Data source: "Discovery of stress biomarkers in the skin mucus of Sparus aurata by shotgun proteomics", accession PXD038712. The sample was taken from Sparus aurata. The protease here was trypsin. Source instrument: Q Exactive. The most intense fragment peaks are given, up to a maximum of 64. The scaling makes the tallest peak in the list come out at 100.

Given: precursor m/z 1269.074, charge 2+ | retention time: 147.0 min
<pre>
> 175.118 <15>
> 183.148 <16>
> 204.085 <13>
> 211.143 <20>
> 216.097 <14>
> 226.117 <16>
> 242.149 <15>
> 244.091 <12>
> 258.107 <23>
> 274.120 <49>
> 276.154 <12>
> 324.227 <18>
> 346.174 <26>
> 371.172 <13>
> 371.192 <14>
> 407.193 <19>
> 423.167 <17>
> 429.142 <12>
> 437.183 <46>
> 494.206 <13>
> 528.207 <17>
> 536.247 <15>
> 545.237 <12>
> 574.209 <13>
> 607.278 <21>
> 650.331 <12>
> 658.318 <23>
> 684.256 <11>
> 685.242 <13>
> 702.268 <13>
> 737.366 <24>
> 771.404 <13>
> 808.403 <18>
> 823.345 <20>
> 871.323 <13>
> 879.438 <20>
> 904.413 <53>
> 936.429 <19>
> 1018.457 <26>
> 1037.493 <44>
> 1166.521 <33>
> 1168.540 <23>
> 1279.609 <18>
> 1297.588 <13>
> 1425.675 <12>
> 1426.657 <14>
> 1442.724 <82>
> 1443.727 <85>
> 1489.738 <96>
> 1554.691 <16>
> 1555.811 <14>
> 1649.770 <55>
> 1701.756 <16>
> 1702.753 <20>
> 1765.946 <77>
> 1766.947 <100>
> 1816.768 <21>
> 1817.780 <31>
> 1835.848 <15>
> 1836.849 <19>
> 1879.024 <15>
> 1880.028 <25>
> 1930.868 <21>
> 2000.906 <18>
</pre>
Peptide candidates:
1) LC[Carbamidomethyl]YVALDFEQEMGTAASSSSLEK picked at isotope +1 (high)
Molecular formula: C108H170N26O40S2
Calculated monoisotopic mass: 2535.1509 Da
Cleavages seen: 13 of 22
Precursor neutral mass: 2536.133 Da (M+1 peak)
Labelled peaks:
<pre>
> 175.118 <15> "unknown"
> 183.148 <16> "unknown"
> 204.085 <13> "unknown"
> 211.143 <20> "unknown"
> 216.097 <14> "unknown"
> 226.117 <16> "unknown"
> 242.149 <15> "unknown"
> 244.091 <12> "unknown"
> 258.107 <23> "unknown"
> 274.120 <49> "b2"
> 276.154 <12> "y2"
> 324.227 <18> "unknown"
> 346.174 <26> "unknown"
> 371.172 <13> "unknown"
> 371.192 <14> "unknown"
> 407.193 <19> "unknown"
> 423.167 <17> "internal C[Carbamidomethyl]YV"
> 429.142 <12> "unknown"
> 437.183 <46> "b3"
> 494.206 <13> "internal C[Carbamidomethyl]YVA"
> 528.207 <17> "unknown"
> 536.247 <15> "b4"
> 545.237 <12> "unknown"
> 574.209 <13> "unknown"
> 607.278 <21> "unknown"
> 650.331 <12> "y6"
> 658.318 <23> "unknown"
> 684.256 <11> "unknown"
> 685.242 <13> "unknown"
> 702.268 <13> "unknown"
> 737.366 <24> "y7"
> 771.404 <13> "unknown"
> 808.403 <18> "y8"
> 823.345 <20> "unknown"
> 871.323 <13> "unknown"
> 879.438 <20> "y9"
> 904.413 <53> "unknown"
> 936.429 <19> "unknown"
> 1018.457 <26> "unknown"
> 1037.493 <44> "unknown"
> 1166.521 <33> "unknown"
> 1168.540 <23> "y12"
> 1279.609 <18> "unknown"
> 1297.588 <13> "y13"
> 1425.675 <12> "unknown"
> 1426.657 <14> "unknown"
> 1442.724 <82> "unknown"
> 1443.727 <85> "unknown"
> 1489.738 <96> "unknown"
> 1554.691 <16> "y15"
> 1555.811 <14> "unknown"
> 1649.770 <55> "unknown"
> 1701.756 <16> "y16"
> 1702.753 <20> "y16 isotope"
> 1765.946 <77> "unknown"
> 1766.947 <100> "unknown"
> 1816.768 <21> "y17"
> 1817.780 <31> "y17 isotope"
> 1835.848 <15> "unknown"
> 1836.849 <19> "unknown"
> 1879.024 <15> "unknown"
> 1880.028 <25> "unknown"
> 1930.868 <21> "unknown"
> 2000.906 <18> "y19"
</pre>